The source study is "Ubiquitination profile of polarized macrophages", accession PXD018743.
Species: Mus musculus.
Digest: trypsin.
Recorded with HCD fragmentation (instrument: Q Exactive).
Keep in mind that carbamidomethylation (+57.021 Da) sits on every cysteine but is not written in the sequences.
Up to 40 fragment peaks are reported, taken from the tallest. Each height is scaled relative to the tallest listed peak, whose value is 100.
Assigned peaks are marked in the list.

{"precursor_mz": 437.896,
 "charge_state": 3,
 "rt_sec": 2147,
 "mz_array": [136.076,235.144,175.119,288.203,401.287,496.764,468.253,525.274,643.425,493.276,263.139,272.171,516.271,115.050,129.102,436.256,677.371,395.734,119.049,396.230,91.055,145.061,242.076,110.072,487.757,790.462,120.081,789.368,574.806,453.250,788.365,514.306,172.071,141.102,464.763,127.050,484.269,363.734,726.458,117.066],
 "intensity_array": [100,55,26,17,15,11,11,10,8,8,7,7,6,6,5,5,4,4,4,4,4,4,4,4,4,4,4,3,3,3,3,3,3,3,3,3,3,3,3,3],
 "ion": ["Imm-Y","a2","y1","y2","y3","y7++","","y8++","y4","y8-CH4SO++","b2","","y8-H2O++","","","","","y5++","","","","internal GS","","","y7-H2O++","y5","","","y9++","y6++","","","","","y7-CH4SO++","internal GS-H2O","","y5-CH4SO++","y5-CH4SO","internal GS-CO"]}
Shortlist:
#1 YVGSDM(ox)K(gg)LLR | 99%
Mods: oxidation on M6 and a diglycine remnant of ubiquitin on K7; Theoretical neutral mass: 1310.6653 Da; Backbone bonds with an ion: 9 of 9; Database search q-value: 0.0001; From protein: Prolow-density lipoprotein receptor-related protein 1 (Lrp1, Q91ZX7); Position in protein: 2449-2458; Observed mass: 1310.666 Da; Order taken from the database: none